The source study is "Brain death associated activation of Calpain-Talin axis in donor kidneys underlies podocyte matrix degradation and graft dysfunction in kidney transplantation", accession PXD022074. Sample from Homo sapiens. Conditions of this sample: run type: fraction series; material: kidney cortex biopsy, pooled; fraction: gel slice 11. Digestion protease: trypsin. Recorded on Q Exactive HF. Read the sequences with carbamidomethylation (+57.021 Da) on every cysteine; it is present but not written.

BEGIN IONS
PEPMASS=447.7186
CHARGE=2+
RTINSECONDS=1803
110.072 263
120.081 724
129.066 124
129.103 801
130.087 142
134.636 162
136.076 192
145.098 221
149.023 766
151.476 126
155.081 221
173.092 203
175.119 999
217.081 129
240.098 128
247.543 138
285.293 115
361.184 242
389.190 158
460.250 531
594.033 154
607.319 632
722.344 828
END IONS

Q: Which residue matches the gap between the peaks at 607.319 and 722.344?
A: That is a gap of 115.025, so it matches aspartate (D) (residue mass 115.027).

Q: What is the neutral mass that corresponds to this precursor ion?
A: 893.423 Da. Working: subtract the proton mass 1.00728 from the m/z, then multiply by 2.

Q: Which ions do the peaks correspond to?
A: {"y1": 175.12, "y3": 361.18, "y4": 460.25, "y5": 607.32, "y6": 722.34, "b2": 173.09, "b2-18": 155.08, "a2": 145.10, "int(TD)": 217.08, "immonium F": 120.08}

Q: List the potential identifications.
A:
  ATDFVADR (confidence 0.99)

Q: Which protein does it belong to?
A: Isocitrate dehydrogenase [NADP], mitochondrial (IDH2, P48735), residues 181 to 188.